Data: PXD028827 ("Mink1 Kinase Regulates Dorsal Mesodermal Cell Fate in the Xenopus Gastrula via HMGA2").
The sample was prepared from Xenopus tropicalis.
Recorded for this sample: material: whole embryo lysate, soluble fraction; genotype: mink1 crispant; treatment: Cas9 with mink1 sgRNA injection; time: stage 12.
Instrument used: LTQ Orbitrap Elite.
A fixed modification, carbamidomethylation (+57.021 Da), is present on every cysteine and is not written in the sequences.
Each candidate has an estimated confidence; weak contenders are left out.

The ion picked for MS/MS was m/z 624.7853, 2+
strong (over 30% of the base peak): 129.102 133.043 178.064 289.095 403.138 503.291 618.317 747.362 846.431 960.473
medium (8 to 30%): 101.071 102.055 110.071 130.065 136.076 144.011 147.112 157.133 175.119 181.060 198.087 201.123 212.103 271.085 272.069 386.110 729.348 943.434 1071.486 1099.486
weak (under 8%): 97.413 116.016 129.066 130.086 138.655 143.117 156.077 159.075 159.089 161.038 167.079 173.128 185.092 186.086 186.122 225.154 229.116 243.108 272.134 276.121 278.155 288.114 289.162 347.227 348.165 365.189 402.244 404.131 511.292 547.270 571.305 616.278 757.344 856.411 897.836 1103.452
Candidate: CQNVEDTLNR
ID confidence: 0.99
Modified residues: only the fixed ones
Precursor mass error: -0.3 ppm
Share of listed intensity explained: 59%
Precursor neutral mass: 1247.556 Da
Order taken from the database: C1-Q2
Marked peaks: 101.071 = imm(Q); 102.055 = imm(E); 133.043 = a1; 175.119 = y1; 201.123 = internal VE-CO; 229.116 = internal VE; 243.108 = internal QN; 271.085 = b2-H2O; 272.069 = b2-NH3; 272.134 = y2-NH3; 289.095 = b2; 289.162 = y2; 386.110 = b3-NH3; 402.244 = y3; 403.138 = b3; 503.291 = y4; 618.317 = y5; 729.348 = y6-H2O; 747.362 = y6; 846.431 = y7; 943.434 = y8-NH3; 960.473 = y8